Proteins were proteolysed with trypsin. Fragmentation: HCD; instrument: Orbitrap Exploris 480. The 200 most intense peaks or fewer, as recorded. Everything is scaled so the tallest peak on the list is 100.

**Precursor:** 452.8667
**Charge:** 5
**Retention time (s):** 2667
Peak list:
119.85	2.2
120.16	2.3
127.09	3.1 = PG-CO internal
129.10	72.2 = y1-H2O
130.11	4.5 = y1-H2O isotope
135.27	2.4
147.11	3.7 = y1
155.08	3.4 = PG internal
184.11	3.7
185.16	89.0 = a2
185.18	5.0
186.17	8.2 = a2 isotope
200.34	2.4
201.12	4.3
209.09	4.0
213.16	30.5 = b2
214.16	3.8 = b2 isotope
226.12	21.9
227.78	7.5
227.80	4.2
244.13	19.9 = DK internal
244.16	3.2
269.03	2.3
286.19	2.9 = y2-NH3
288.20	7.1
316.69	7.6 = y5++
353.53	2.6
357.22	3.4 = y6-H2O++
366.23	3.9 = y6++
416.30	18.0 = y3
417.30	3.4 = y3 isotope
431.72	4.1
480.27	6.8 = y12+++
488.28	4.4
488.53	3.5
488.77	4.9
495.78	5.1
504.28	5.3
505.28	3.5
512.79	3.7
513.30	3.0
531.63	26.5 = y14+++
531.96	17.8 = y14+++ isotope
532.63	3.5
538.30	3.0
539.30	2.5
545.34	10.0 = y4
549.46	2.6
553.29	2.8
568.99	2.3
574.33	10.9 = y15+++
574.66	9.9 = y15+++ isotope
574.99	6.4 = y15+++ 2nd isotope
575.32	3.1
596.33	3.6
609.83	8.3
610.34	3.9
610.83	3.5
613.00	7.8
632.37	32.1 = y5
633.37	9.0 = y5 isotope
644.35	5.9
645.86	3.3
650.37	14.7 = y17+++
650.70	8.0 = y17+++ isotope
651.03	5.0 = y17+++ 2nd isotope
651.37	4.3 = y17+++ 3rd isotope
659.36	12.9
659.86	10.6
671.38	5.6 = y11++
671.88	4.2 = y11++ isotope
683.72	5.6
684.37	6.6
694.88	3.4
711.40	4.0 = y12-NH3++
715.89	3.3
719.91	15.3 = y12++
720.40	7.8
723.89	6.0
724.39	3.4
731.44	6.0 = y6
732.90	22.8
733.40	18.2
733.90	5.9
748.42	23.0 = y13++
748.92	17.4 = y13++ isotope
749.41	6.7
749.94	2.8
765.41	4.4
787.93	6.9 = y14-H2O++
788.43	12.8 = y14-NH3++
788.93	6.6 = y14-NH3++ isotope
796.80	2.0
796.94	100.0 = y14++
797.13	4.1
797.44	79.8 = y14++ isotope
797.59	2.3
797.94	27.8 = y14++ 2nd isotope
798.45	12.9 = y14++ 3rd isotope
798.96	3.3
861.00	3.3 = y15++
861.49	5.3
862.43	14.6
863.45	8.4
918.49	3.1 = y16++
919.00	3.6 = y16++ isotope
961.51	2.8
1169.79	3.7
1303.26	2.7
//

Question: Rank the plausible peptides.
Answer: {"VLVLDKPGPPRDLEVSEIRK": "99%"}

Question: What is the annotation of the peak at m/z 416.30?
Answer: m/z 416.30: y3, the last 3 residues (IRK), charge 1+.

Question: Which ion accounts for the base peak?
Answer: Assignment for m/z 796.94: y14++, i.e. the last 14 residues (PGPPRDLEVSEIRK), charge 2+.

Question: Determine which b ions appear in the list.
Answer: b2.